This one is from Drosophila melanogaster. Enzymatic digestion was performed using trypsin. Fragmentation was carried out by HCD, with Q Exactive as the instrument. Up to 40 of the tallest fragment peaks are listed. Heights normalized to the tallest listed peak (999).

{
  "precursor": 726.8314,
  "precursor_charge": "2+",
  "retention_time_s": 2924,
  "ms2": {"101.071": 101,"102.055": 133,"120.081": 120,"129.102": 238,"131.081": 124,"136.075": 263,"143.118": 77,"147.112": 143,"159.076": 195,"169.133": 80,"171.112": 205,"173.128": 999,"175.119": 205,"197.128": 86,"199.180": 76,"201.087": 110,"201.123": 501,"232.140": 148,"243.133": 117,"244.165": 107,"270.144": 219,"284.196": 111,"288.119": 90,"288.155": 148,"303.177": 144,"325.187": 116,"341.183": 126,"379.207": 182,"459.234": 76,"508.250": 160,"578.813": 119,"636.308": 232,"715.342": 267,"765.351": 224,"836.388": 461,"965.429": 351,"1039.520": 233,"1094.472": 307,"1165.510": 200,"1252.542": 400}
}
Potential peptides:
1. SLSAEEAEQEFGR (0.99)
Mods: none | Chemical formula: C60H93N17O25 | Matched intensity: 70% | Bonds covered: 11 of 12 | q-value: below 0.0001 | Precursor neutral mass: 1451.648 Da
Explained peaks:
101.071,Imm-Q
102.055,Imm-E
120.081,Imm-F
131.081,internal-SA-CO
159.076,internal-SA
173.128,a2
175.119,y1
201.087,internal-AE
201.123,b2
232.140,y2
270.144,b3-H2O
288.119,internal-SAE
288.155,b3
341.183,b4-H2O
379.207,y3
508.250,y4
636.308,y5
765.351,y6
836.388,y7
965.429,y8
1094.472,y9
1165.510,y10
1252.542,y11